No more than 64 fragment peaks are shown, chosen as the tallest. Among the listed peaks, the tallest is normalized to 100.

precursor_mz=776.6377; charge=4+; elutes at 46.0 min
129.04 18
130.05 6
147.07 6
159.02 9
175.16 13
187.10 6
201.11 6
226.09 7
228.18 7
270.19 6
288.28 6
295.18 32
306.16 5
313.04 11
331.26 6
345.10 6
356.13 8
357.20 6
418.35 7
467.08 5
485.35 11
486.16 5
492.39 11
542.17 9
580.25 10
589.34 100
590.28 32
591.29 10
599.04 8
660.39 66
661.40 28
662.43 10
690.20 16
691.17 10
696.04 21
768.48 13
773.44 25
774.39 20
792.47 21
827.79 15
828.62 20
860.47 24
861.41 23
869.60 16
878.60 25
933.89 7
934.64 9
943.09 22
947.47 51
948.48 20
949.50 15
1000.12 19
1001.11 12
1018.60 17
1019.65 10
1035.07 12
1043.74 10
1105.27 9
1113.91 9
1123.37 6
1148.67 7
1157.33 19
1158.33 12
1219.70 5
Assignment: KQVENKENIEGAQDATENSASSLAPGFIR, probability 99%
Calculated monoisotopic mass: 3102.5218 Da
Precursor error: -0.0 ppm
Backbone bonds with an ion: 17 of 28
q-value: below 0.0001
Observed mass: 3102.522 Da
Peak assignments:
- b2++, 129.04
- y1+, 175.16
- y2-H2O+, 270.19
- y2+, 288.28
- y5++, 295.18
- b3+, 356.13
- b4+, 485.35
- b4+ M+1, 486.16
- y4+, 492.39
- y5+, 589.34
- y5+ M+1, 590.28
- y6+, 660.39
- y6+ M+1, 661.40
- b19+++, 696.04
- y7+, 773.44
- b14++, 792.47
- b15++, 827.79
- y8+, 860.47
- b16-H2O++, 869.60
- b16++, 878.60
- b17-H2O++, 933.89
- b17++, 943.09
- y9+, 947.47
- y9+ M+1, 948.48
- b18++, 1000.12
- y10+, 1018.60
- y10+ M+1, 1019.65
- b19++, 1043.74
- y12+, 1219.70

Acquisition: Derived from Homo sapiens. Conditions of this sample: strain: HEK; material: cell lysate; extract: GFP-Trap immunoprecipitation, on-bead trypsin/LysC digest; time: 2 days after transfection. Peptides were generated by digestion with trypsin. Instrument: Orbitrap Fusion, HCD. Low-resolution MS/MS; allow 0.5 m/z on fragment masses.